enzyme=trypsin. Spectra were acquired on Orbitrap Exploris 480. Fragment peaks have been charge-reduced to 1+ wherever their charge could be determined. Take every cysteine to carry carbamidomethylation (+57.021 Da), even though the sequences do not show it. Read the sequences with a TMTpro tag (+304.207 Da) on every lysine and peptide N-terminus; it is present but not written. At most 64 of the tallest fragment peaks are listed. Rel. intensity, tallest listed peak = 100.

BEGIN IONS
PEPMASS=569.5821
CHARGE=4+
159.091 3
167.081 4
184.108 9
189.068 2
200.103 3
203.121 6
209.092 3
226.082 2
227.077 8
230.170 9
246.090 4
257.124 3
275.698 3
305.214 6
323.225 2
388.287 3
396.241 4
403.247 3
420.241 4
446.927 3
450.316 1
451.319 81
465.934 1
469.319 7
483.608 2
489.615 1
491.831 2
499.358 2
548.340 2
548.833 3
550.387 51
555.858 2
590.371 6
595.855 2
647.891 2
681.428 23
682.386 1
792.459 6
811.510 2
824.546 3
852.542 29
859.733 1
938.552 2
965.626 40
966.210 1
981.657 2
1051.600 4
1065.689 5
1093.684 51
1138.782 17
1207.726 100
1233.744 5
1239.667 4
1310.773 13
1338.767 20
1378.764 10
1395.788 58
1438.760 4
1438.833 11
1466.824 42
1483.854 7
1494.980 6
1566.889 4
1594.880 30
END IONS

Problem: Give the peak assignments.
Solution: y1 +K at 451.319; y2 +V at 550.387; y2++ at 275.698; y3 +M at 681.428; b1 +D at 420.241; b2 +K at 852.542; b3 +L at 965.626; b4 +Q at 1093.684; b5 +N at 1207.726; b6 +M at 1338.767; b7 +G at 1395.788; b8 +A at 1466.824; b9 +Q at 1594.880; y4-NH3 at 792.459; b5-NH3++ at 595.855; b7-NH3 at 1378.764; a2 at 824.546; a4 at 1065.689; a6 at 1310.773; a8 at 1438.833; a9 at 1566.889; internal MG at 189.068; internal AQ at 200.103; internal NM at 246.090; internal GAQ at 257.124; whole tag at 305.214

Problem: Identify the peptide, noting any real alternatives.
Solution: DKLQNMGAQMVK, probability 0.99